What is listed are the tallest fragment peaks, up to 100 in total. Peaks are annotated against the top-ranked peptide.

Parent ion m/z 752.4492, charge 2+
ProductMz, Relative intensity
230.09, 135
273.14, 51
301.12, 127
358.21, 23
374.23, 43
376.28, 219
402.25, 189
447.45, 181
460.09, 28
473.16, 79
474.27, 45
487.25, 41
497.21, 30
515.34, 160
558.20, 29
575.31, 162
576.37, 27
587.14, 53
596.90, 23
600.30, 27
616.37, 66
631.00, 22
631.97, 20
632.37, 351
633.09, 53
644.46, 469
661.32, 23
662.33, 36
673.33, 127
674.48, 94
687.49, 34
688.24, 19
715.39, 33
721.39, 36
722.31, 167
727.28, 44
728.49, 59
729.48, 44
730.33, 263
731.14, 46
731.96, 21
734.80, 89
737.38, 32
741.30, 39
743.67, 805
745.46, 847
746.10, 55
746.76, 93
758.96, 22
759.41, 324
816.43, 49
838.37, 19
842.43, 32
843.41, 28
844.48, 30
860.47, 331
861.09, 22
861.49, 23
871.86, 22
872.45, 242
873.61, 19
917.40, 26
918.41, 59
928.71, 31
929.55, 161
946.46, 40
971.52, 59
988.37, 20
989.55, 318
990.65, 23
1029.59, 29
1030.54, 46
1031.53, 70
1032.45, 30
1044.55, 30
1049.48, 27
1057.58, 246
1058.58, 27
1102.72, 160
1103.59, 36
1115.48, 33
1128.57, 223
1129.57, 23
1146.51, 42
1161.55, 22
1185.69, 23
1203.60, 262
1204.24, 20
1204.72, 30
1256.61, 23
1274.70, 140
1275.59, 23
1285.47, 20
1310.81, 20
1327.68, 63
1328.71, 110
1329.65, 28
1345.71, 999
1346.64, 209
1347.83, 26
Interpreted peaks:
  376.28 y1
  447.45 y2
  575.31 y3
  632.37 y4
  745.46 y5
  860.47 y6
  989.55 y7
  1102.72 y8
  1203.60 y9
  301.12 b1
  402.25 b2
  515.34 b3
  644.46 b4
  759.41 b5
  872.45 b6
  929.55 b7
  1057.58 b8
  1128.57 b9
  728.49 y5-NH3
  842.43 y6-H2O
  971.52 y7-H2O
  1185.69 y9-H2O
  741.30 b5-H2O
  273.14 a1
  374.23 a2
  487.25 a3
  616.37 a4
  844.48 a6
  1029.59 a8
  743.67 p-H2O(2+)
  576.37 y3 M+1
  873.61 b6 M+1
  990.65 y7 M+1
  1058.58 b8 M+1
  1103.59 y8 M+1
  1129.57 b9 M+1
Suggested sequence: [TMT6plex]-ATLEDLGQAK[TMT6plex]
Chance of being right: 0.99
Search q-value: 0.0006
Protein match: Chaperonin GroEL (groEL, P0A6F7)
Species: Escherichia coli
Observed mass: 1502.884 Da

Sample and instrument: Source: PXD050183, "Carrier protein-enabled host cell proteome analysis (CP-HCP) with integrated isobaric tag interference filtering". The analysed material came from Escherichia coli. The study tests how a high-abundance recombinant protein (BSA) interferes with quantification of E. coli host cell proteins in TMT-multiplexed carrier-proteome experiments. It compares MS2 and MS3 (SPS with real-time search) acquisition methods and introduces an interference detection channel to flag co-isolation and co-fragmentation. Conditions of this sample: strain: DH5-alpha; material: cell lysate digest; medium: LB broth. Protease used: trypsin. Instrument: Orbitrap Fusion, CID. Fragment m/z values are accurate only to about 0.5.